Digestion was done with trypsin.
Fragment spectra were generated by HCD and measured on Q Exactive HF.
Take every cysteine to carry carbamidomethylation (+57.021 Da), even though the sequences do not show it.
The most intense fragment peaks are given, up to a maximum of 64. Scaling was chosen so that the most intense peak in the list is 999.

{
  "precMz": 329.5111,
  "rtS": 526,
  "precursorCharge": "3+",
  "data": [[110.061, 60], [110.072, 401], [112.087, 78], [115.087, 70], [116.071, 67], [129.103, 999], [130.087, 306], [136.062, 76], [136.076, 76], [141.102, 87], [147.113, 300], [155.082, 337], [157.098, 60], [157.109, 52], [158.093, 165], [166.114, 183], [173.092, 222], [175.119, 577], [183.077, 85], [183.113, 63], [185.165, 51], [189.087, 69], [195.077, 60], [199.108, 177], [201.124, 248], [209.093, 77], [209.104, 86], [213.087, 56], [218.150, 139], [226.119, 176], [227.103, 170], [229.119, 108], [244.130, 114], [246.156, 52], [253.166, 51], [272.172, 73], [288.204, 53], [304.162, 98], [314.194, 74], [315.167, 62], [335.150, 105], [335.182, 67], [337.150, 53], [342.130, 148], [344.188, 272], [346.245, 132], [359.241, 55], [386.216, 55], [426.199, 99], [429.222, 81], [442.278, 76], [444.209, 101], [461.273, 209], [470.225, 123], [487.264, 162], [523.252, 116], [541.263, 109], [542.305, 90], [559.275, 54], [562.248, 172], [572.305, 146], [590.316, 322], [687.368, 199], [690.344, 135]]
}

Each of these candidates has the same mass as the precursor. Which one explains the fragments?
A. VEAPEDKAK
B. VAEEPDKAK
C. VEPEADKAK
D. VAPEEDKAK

It's A: VEAPEDKAK. Per candidate, the matched b and y ions number 8 for A, 6 for B, 5 for C and 5 for D.

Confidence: 0.99
Interpreted peaks:
129.103,y1-H2O+
590.316,y5+
130.087,y1-NH3+
147.113,y1+
344.188,y6++
201.124,a2+
461.273,y4+
687.368,y6+
342.130,int PED
572.305,y5-H2O+
218.150,y2+
346.245,y3+
470.225,int PEDK
541.263,int PEDKA
229.119,b2+
444.209,int EDKA
335.182,y6-H2O++
315.167,int DKA